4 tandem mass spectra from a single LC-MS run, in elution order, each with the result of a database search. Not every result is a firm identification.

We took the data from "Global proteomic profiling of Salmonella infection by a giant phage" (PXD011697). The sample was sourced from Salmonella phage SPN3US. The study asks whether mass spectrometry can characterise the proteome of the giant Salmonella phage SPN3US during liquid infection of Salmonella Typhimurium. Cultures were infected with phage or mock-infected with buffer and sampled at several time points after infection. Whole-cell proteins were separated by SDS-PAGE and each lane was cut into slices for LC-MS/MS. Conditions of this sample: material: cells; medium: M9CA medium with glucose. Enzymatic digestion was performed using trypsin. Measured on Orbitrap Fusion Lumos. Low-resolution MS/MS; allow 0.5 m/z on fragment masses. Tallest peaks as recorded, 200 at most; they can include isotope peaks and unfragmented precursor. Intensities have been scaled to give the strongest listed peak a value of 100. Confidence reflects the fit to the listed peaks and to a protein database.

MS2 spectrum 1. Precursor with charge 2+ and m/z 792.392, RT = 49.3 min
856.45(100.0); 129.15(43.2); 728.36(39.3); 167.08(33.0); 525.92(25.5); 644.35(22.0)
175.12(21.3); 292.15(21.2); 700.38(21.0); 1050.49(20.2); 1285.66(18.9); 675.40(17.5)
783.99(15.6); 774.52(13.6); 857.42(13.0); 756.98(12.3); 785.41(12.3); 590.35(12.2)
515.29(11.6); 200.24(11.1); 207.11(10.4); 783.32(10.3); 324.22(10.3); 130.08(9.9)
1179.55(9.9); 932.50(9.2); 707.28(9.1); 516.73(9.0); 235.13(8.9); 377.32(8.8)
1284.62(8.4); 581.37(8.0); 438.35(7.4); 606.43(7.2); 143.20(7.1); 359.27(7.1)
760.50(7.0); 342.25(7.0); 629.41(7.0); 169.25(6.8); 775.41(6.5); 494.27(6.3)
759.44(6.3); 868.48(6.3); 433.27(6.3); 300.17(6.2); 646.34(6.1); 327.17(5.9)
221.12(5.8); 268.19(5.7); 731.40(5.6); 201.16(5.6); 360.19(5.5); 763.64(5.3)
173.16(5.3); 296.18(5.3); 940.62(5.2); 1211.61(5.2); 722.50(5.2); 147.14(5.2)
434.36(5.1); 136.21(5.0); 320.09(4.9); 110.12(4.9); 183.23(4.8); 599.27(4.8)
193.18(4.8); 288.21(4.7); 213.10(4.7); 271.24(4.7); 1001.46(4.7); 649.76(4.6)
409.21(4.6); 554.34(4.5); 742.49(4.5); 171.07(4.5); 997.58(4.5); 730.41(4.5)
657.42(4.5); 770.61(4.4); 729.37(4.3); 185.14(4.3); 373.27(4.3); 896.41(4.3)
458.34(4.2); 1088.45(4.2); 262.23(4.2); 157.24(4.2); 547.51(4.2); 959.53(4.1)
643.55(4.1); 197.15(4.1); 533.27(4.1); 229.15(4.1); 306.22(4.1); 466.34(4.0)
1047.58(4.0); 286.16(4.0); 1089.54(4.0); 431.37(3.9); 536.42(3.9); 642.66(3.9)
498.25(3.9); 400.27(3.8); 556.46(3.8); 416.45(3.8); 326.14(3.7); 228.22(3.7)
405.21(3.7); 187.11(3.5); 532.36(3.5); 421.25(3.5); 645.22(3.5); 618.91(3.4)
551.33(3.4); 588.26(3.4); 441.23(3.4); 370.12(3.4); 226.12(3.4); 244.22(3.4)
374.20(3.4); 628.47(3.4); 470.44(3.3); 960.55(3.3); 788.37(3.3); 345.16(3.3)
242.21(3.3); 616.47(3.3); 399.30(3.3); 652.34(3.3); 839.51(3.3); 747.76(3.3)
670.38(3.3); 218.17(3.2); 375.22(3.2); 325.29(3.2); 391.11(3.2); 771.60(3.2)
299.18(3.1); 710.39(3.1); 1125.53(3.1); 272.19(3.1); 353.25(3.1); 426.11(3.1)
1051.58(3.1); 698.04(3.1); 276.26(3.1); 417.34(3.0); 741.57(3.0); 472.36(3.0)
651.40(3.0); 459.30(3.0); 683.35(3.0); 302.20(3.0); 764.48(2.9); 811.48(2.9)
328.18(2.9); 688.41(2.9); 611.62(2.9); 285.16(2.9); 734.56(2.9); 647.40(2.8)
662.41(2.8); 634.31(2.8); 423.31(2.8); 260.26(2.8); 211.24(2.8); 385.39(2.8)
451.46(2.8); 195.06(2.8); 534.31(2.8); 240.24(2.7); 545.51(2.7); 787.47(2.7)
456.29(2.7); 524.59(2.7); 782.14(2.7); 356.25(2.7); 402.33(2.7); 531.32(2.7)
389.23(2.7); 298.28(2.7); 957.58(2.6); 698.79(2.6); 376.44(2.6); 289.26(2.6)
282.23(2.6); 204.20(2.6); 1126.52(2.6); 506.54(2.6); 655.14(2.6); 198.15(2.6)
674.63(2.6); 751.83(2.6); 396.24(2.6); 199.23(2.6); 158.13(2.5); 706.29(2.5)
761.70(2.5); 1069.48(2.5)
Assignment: AYGIEH[Carbamidomethyl]PDEGVALR (confidence 0.75)
Assignments: 175.12 [y1]; 288.21 [y2]; 359.27 [y3]; 458.34 [y4]; 515.29 [y5]; 644.35 [y6]; 759.44 [y7]; 856.45 [y8]; 1050.49 [y9]; 525.92 [y9(2+)]; 1179.55 [y10]; 590.35 [y10(2+)]; 675.40 [y12(2+)]; 756.98 [y13(2+)]; 235.13 [b2]; 292.15 [b3]; 405.21 [b4]; 728.36 [b6]; 1069.48 [b9]; 516.73 [y9-H2O(2+)]; 581.37 [y10-H2O(2+)]; 207.11 [a2]; 700.38 [a6]; 783.32 [parent-H2O(2+)]; 645.22 [y6 isotope]; 729.37 [b6 isotope]; 857.42 [y8 isotope]; 1051.58 [y9 isotope]

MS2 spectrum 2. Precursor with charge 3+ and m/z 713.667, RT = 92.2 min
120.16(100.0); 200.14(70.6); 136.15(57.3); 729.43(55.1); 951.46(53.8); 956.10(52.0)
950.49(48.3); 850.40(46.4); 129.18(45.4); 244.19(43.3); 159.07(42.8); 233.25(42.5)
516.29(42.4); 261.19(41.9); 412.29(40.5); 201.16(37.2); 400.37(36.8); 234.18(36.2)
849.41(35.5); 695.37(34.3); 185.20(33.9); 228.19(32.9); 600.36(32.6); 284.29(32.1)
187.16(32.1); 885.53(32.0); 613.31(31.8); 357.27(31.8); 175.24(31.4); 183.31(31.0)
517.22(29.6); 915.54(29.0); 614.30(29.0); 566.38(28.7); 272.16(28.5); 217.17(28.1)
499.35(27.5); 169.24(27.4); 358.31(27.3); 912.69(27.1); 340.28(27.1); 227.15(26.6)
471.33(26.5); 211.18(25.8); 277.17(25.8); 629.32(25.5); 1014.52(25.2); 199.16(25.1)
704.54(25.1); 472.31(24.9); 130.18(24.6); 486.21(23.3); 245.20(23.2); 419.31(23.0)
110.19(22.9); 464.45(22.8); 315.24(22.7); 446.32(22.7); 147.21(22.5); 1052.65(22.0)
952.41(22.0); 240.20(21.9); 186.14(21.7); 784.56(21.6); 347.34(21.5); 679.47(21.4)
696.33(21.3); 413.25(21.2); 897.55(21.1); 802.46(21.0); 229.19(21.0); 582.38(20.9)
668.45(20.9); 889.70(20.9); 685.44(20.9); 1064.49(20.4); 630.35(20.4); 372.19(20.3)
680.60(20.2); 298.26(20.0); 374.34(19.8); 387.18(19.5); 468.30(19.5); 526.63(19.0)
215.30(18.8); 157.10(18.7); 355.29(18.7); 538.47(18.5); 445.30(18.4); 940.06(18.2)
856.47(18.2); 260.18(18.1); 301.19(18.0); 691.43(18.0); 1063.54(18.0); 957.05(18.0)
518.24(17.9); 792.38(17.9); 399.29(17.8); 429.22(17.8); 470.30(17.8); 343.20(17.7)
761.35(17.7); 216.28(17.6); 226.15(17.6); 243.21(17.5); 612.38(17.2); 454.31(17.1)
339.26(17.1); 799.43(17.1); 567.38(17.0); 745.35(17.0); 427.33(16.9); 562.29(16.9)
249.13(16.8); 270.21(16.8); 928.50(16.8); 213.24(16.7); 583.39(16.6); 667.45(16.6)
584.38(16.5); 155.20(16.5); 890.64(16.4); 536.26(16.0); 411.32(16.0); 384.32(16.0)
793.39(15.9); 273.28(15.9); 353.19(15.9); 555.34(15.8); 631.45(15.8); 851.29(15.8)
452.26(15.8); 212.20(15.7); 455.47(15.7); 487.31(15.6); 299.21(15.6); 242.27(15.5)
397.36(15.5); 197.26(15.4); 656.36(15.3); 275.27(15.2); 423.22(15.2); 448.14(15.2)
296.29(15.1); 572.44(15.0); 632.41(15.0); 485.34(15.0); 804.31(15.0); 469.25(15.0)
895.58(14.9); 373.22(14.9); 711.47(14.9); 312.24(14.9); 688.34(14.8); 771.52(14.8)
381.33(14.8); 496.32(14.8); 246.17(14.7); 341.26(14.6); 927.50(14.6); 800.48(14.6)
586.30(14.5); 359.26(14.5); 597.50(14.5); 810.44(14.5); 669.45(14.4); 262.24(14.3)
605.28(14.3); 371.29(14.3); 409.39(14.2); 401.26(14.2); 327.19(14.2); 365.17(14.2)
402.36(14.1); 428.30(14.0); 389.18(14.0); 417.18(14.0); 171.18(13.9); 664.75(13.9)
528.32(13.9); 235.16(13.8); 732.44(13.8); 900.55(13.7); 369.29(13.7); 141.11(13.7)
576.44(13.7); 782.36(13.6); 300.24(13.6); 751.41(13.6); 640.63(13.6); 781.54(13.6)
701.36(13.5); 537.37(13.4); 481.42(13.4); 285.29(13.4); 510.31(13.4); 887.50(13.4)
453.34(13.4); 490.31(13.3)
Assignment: M[Oxidation]EPAAPWQFITGYYQYR as its M+2 isotope (confidence 0.98)
Elemental formula: C101H137N23O27S
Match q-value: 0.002
Order not shown by the fragments: M1-E2, P3-A4, Y14-Y16
Assignments: 175.24 [y1]; 629.32 [y4]; 792.38 [y5]; 849.41 [y6]; 950.49 [y7]; 1063.54 [y8]; 277.17 [b2]; 445.30 [b4]; 516.29 [b5]; 613.31 [b6]; 799.43 [b7]; 927.50 [b8]; 120.16 [imm. F]; 136.15 [imm. Y]; 159.07 [imm. W]

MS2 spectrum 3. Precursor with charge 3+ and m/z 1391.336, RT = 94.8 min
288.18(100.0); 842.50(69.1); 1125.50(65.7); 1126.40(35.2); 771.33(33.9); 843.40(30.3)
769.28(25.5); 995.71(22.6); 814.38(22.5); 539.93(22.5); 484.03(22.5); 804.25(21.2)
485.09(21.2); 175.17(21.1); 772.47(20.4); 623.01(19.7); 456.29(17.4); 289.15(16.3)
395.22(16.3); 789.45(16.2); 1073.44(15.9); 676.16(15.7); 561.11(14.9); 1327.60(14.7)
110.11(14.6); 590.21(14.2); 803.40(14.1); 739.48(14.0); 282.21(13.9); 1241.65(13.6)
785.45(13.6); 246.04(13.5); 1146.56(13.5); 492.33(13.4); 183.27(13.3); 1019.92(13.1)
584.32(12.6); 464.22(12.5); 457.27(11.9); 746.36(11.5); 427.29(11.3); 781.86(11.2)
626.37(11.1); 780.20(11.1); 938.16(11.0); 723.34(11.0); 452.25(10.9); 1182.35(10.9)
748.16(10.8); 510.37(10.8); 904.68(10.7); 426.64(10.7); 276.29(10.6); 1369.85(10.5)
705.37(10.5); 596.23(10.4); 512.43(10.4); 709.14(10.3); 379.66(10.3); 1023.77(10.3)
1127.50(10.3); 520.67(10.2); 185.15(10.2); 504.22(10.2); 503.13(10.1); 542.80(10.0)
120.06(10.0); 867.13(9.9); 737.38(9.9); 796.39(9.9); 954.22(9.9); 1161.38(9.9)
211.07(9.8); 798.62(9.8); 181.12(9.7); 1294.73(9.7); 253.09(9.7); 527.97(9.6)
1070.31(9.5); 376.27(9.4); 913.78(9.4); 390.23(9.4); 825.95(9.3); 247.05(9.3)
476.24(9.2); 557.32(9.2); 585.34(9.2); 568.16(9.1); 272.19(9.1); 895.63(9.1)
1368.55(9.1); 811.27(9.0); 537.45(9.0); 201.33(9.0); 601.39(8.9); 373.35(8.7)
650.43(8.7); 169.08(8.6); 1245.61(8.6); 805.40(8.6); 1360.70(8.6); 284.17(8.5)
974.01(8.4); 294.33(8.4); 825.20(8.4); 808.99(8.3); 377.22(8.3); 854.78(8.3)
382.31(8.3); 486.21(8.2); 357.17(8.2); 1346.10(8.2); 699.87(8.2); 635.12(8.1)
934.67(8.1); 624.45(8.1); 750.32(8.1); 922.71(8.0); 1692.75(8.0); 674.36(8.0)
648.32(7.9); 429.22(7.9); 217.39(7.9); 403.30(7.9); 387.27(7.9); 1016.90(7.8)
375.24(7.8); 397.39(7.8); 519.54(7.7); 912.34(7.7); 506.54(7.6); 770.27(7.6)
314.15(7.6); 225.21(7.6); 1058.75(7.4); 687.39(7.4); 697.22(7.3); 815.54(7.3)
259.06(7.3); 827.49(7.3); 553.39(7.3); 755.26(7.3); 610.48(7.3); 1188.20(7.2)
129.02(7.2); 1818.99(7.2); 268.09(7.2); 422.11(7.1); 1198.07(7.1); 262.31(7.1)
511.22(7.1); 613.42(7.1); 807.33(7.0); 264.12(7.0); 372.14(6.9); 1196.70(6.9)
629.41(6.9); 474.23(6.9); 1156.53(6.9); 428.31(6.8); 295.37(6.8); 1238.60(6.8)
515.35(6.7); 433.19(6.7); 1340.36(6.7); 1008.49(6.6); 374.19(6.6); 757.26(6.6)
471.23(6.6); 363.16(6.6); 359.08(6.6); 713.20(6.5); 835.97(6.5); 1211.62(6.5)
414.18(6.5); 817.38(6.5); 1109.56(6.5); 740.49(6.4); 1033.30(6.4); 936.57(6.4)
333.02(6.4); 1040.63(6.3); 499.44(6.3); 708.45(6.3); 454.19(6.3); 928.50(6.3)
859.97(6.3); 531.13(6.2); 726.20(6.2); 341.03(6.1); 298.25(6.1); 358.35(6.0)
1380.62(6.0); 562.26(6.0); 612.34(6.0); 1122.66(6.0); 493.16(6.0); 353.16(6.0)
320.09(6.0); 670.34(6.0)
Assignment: LRGEPSEGM[Oxidation]LC[Carbamidomethyl]SFSELGISDDHSGIIELPADAPLGTDIR as its M+1 isotope (confidence 0.90)
Elemental formula: C177H284N48O64S2
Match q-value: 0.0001
Order not shown by the fragments: L1-E4, S6-D20, H22-E27, P29-D31
Assignments: 175.17 [y1]; 288.18 [y2]; 403.30 [y3]; 504.22 [y4]; 561.11 [y5]; 674.36 [y6]; 771.33 [y7]; 842.50 [y8]; 1125.50 [y11]; 1238.60 [y12]; 938.16 [y18(2+)]; 995.71 [y19(2+)]; 456.29 [b4]; 553.39 [b5]; 253.09 [b2-NH3 or y4(2+)]; 769.28 [b7 or y22(3+)]; 825.95 [y24(3+) or y16(2+)]; 1346.10 [b25(2+) or y26(2+)]; 110.11 [imm. H]; 120.06 [imm. F]; 562.26 [y5 isotope]; 772.47 [y7 isotope]; 843.40 [y8 isotope]; 1126.40 [y11 isotope]

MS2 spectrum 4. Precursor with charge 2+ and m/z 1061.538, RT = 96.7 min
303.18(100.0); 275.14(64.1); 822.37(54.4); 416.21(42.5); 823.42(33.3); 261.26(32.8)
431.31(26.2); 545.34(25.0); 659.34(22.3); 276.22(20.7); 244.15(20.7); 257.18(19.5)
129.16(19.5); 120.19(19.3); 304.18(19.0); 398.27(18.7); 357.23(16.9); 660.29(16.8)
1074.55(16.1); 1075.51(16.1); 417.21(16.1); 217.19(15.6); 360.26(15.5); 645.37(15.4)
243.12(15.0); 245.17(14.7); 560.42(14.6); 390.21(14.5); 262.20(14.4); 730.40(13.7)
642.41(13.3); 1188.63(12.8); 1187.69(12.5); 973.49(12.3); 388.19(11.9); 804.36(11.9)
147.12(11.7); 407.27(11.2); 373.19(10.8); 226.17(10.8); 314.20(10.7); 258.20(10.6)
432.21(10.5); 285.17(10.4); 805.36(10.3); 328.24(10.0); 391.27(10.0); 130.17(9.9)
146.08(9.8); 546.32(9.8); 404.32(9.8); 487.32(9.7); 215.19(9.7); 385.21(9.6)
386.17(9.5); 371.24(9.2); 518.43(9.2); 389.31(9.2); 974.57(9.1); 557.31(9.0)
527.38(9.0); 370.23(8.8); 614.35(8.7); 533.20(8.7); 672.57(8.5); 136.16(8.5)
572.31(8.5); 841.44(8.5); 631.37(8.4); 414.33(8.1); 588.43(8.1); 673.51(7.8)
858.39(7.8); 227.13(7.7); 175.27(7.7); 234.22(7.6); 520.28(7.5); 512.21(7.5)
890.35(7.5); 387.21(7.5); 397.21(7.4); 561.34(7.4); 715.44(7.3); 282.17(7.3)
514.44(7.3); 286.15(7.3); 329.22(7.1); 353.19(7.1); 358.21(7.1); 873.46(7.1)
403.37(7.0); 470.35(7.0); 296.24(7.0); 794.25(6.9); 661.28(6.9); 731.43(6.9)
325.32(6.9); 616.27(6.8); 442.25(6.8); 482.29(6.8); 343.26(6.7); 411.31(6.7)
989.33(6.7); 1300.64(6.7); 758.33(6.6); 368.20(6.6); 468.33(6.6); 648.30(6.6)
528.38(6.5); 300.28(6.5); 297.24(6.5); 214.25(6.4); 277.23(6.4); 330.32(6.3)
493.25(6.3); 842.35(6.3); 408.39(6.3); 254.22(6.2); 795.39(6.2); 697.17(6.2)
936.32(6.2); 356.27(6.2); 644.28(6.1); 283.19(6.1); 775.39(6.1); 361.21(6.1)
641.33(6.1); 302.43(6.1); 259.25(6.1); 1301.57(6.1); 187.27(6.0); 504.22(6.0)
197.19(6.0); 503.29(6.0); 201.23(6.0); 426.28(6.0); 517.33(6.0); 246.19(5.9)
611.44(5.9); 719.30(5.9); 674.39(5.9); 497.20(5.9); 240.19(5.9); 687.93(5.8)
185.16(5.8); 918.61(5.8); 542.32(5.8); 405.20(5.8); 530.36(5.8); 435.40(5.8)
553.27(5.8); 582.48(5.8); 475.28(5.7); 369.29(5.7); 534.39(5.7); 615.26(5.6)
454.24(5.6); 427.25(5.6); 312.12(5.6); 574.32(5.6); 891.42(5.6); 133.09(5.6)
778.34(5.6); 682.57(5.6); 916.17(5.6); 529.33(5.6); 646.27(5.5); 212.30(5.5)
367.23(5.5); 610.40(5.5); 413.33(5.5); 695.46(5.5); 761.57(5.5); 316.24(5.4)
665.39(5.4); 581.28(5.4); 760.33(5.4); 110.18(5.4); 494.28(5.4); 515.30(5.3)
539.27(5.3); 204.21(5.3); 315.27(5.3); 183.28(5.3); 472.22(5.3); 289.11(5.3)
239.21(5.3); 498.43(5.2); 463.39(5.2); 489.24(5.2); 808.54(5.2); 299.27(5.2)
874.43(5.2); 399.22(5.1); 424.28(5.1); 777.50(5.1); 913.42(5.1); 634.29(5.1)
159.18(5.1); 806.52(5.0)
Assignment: [Delta:H(2)C(2)]-EFLENYLLTDQGLEAVNK (confidence 0.90)
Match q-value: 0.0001
Order not shown by the fragments: E1-F2, D10-Q11, G12-L13
Assignments: 147.12 [y1]; 261.26 [y2]; 360.26 [y3]; 431.31 [y4]; 560.42 [y5]; 730.40 [y7]; 973.49 [y9]; 487.32 [y9(2+)]; 1074.55 [y10]; 1187.69 [y11]; 303.18 [b2]; 416.21 [b3]; 545.34 [b4]; 659.34 [b5]; 822.37 [b6]; 129.16 [y1-H2O]; 243.12 [y2-H2O]; 244.15 [y2-NH3]; 343.26 [y3-NH3]; 413.33 [y4-H2O]; 542.32 [y5-H2O]; 841.44 [y8-NH3]; 285.17 [b2-H2O]; 398.27 [b3-H2O]; 527.38 [b4-H2O]; 641.33 [b5-H2O]; 804.36 [b6-H2O]; 275.14 [a2]; 388.19 [a3]; 517.33 [a4]; 631.37 [a5]; 120.19 [imm. F]; 136.16 [imm. Y]; 399.22 [b3-H2O isotope]; 417.21 [b3 isotope]; 432.21 [y4 isotope]; 546.32 [b4 isotope]; 731.43 [y7 isotope]; 823.42 [b6 isotope]; 974.57 [y9 isotope]